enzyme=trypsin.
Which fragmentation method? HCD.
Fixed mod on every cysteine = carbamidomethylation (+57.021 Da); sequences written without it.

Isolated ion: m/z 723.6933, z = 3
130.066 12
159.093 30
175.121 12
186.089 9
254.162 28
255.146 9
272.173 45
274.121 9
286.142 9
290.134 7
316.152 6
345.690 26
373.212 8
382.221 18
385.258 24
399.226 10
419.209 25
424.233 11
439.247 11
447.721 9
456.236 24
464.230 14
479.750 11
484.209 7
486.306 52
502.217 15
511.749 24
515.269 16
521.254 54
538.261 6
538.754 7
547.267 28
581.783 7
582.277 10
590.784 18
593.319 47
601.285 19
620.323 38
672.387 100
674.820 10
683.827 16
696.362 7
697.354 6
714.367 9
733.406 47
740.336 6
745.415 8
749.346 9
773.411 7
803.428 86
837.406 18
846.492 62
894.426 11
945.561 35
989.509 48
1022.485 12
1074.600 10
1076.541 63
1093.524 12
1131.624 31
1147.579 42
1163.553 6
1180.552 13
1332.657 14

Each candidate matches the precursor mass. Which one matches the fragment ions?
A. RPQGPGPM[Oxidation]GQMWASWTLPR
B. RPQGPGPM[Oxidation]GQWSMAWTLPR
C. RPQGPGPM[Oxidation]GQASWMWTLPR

RPQGPGPM[Oxidation]GQASWMWTLPR, choice C. In terms of matched b and y ions, the counts are 20 for A, 20 for B and 27 for C.

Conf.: 99%
Annotated peaks:
672.387  y5+
803.428  y6+
1076.541  y8+
486.306  y4+
989.509  y7+
593.319  b6+
272.173  y2+
1147.579  y9+
159.093  Imm-W
547.267  b11++
254.162  b2+
345.690  b7++
419.209  b8++
511.749  b10++
385.258  y3+
837.406  b8+
590.784  b12++
382.221  b3+
683.827  b13++
1332.657  y11+
1180.552  b12+
1093.524  b11+
1022.485  b10+
175.121  y1+
894.426  b9+
439.247  b4+
674.820  b13-H2O++
255.146  y2-NH3+
749.346  b14++
274.121  internal-SW
186.089  internal-QG
447.721  b9++
581.783  b12-H2O++
538.754  b11-NH3++
773.411  b8-CH4SO+
740.336  b14-H2O++
538.261  b11-H2O++